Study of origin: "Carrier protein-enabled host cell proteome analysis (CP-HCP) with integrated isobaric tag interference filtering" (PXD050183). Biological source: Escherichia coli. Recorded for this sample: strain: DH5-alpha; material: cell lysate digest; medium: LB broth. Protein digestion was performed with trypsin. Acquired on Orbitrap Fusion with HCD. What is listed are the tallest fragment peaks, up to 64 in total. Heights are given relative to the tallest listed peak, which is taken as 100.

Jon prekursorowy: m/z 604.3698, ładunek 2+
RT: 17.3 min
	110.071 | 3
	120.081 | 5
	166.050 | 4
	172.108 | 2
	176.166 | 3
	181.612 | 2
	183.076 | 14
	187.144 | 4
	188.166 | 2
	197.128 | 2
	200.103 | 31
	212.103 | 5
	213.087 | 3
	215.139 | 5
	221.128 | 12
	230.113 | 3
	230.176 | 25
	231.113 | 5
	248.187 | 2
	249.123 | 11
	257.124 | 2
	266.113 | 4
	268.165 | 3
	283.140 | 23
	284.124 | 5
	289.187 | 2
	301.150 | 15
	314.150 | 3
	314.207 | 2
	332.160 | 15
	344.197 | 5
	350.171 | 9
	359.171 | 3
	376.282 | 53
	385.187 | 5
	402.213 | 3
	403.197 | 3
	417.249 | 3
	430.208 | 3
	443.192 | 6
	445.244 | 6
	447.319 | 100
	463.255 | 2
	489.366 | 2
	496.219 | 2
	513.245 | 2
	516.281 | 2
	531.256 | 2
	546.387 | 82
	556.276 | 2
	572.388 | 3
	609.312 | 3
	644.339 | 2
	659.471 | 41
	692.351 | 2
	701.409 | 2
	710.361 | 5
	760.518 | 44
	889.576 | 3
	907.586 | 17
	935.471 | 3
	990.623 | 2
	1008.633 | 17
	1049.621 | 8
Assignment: AQTFTLVAK(tmt), secure
Mods: a TMT 6/10/11-plex tag on K9 | Calculated monoisotopic mass: 1206.7175 Da | Intensity explained: 81% | Bonds covered: 7 of 8 | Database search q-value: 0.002 | Species: Escherichia coli | Residues whose order the peaks leave open: A1-Q2
Fragment matches: 376.282 is y1, 447.319 is y2, 546.387 is y3, 659.471 is y4, 760.518 is y5, 907.586 is y6, 1008.633 is y7, 200.103 is b2, 301.150 is b3, 889.576 is y6-H2O, 990.623 is y7-H2O, 183.076 is b2-NH3, 283.140 is b3-H2O, 284.124 is b3-NH3, 430.208 is b4-H2O, 531.256 is b5-H2O, 644.339 is b6-H2O, 172.108 is a2, 187.144 is TL-CO internal, 197.128 is TL-H2O internal, 212.103 is QT-H2O internal, 215.139 is TL internal, 221.128 is TF-CO internal, 230.113 is QT internal, 231.113 is TF-H2O internal, 249.123 is TF internal, 314.207 is TLV internal, 332.160 is TFT-H2O internal, 350.171 is TFT internal, 463.255 is TFTL internal, 120.081 is F immonium